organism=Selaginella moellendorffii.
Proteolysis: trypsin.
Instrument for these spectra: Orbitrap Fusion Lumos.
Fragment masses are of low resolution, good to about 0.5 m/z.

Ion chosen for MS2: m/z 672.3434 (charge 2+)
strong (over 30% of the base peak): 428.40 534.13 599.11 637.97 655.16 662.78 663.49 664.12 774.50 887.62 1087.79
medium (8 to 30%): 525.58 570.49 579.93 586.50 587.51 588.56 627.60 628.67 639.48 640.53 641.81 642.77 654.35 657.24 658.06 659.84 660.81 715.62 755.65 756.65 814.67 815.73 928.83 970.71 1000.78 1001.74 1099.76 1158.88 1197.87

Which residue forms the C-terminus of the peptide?
Lysine, symbol K.

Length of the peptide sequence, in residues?
Number of residues: 13.

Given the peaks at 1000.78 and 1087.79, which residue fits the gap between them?
The distance between the peaks is 87.01, which fits the residue mass of serine (S), 87.03.

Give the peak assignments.
774.50 y7, 887.62 y8, 1000.78 y9, 1087.79 y10, 1158.88 y11, 579.93 y11^2, 570.49 b6, 1001.74 b10, 1197.87 b12, 663.49 p-H2O^2

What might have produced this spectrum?
NAASLLDNSDPVK, probability 99%

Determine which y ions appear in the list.
y7, y8, y9, y10 and y11.

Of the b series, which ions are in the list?
b6, b10 and b12.